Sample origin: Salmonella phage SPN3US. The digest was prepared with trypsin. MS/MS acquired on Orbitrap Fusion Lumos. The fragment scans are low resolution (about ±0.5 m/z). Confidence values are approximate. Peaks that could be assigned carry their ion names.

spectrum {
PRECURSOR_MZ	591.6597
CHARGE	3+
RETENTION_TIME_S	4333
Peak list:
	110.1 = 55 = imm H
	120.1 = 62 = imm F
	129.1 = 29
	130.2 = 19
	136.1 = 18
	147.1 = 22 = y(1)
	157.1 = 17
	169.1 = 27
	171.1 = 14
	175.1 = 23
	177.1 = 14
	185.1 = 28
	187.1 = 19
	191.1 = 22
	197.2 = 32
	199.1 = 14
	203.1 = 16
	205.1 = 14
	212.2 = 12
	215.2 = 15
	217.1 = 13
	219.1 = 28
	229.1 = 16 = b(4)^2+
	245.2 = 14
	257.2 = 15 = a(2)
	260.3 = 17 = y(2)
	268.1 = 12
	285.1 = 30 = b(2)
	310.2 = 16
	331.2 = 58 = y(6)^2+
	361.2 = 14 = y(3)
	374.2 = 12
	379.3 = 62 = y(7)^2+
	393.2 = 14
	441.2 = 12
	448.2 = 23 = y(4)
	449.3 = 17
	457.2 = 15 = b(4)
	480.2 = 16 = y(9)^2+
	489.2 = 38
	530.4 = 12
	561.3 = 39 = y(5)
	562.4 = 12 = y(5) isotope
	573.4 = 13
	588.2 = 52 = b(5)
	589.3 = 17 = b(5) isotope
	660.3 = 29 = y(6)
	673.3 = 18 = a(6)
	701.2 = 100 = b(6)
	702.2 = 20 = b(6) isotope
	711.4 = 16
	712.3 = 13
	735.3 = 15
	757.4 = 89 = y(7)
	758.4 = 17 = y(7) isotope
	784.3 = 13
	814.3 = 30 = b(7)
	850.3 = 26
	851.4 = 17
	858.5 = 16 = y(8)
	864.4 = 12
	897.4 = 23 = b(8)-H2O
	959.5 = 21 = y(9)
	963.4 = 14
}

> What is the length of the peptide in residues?
Residue count: 16.

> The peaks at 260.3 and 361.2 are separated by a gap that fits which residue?
The gap amounts to 100.9; the matching residue is threonine (T) at residue mass 101.0.

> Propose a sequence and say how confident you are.
FHGDMLLTTPVISTLK, 0.99

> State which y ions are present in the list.
y1, y2, y3, y4, y5, y6, y7, y8 and y9.